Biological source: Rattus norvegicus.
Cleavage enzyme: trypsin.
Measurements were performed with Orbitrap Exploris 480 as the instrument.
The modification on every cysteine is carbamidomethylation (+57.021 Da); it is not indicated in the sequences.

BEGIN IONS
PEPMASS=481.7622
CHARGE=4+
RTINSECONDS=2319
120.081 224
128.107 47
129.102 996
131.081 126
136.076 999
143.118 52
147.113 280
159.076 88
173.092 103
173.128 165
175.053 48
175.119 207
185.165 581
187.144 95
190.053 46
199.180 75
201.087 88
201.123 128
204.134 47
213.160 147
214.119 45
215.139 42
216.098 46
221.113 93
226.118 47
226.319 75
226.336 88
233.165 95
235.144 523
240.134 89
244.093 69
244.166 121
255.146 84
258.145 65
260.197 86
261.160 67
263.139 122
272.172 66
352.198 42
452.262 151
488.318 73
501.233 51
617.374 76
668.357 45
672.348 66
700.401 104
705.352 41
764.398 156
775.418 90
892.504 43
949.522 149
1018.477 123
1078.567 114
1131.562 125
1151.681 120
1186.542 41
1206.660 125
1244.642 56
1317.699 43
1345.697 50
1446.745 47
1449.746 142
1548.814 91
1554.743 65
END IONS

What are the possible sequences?
IVYVNEKEGGPNNHLLK (99%)

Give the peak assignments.
147.113 y1 | 260.197 y2 | 187.144 y3++ | 892.504 y8 | 949.522 y9 | 1078.567 y10 | 1206.660 y11 | 668.357 y12++ | 1449.746 y13 | 1548.814 y14 | 213.160 b2 | 129.102 y1-H2O | 1317.699 y12-H2O | 185.165 a2 | 244.093 EGG internal | 501.233 NEKE internal | 136.076 imm(Y)

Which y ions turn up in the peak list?
y1, y2, y3, y8, y9, y10, y11, y12, y13 and y14.

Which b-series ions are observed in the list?
b2.

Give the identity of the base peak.
It is imm(Y) at m/z 136.076: the immonium ion of tyrosine.